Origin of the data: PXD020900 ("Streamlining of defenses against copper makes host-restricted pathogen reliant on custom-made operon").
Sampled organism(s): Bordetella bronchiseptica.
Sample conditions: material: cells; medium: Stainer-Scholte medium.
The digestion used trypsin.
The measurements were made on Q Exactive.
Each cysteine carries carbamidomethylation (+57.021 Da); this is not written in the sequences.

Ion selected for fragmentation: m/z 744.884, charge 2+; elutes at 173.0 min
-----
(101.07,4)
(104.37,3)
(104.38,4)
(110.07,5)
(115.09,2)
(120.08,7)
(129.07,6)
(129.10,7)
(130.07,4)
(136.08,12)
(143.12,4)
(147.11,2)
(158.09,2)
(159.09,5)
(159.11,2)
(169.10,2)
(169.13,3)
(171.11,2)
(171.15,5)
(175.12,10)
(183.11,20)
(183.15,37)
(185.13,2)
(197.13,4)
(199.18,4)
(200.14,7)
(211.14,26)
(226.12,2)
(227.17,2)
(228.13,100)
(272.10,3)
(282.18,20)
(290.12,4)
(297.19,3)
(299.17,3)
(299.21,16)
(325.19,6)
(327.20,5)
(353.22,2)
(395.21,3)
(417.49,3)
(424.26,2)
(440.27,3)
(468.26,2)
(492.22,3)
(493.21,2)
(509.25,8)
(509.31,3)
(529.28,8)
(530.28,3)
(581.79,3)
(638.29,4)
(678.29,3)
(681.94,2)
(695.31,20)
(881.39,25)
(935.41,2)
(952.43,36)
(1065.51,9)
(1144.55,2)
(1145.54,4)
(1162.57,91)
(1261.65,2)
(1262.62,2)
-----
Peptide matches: {"AGVVPLAWGENGYR": "confident"}
Modifications: none | Calculated mass: 1487.7521 Da | Intensity explained: 79% | Bond coverage: 11 of 13 | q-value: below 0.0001 | From protein: TRAP transporter solute receptor, DctP family (L490_2091, A0ABR4RA09) | Residues: 140-153 | Organism: Bordetella bronchiseptica | Measured neutral mass: 1487.753 Da | Stretches of unproven order: A1-G2, G12-Y13
Peaks accounted for:
y1	175.12
y3	395.21
y4	509.25
y5	638.29
y6	695.31
y7	881.39
y8	952.43
y9	1065.51
y10	1162.57
y10++	581.79
b2	129.07
b3	228.13
b4	327.20
y1-NH3	158.09
y4-NH3	492.22
y6-NH3	678.29
y8-NH3	935.41
y10-H2O	1144.55
y10-NH3	1145.54
a2	101.07
a3	200.14
a4	299.21
VP-CO internal	169.13
PL-CO internal	183.15
LA internal	185.13
VP internal	197.13
PL internal	211.14
PLA internal	282.18
GVVP internal	353.22
Y immonium	136.08
W immonium	159.09